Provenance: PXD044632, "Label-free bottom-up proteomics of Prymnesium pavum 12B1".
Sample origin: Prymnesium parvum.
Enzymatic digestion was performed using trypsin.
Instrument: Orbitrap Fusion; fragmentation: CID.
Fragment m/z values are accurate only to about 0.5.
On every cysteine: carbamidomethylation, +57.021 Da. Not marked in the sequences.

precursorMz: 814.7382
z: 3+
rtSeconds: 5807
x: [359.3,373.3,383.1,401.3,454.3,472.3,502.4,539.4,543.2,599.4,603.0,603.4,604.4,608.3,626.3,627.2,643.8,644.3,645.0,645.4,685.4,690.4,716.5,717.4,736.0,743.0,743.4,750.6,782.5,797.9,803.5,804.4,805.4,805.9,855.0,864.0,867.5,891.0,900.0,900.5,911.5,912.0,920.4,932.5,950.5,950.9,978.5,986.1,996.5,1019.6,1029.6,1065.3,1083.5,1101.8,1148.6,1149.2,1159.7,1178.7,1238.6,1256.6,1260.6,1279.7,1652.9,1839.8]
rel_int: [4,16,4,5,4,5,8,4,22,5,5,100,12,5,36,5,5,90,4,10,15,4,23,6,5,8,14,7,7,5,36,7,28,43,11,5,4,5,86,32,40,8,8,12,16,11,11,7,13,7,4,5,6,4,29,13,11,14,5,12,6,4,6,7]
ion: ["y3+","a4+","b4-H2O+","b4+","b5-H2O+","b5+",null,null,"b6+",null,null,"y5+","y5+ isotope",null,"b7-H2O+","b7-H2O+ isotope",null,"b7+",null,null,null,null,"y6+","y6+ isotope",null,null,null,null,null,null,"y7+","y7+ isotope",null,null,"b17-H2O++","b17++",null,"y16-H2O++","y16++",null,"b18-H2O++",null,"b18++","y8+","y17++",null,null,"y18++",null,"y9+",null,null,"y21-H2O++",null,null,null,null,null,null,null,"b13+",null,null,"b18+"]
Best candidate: EEAAAATPPPPVEYSESLPM[Oxidation]LVK
Estimated probability: 0.95
Modified residues: oxidation on M20; Formula: C109H172N24O37S; Theoretical neutral mass: 2441.2036 Da; Intensity explained: 62%; Bond coverage: 11 of 22; Source protein: Uncharacterized protein (AB1Y20_002454, A0AB34JB50); Position in protein: 37-59; Species: Prymnesium parvum; Order not shown by the fragments: E1-A4, P8-E13, P19-M20, L21-K23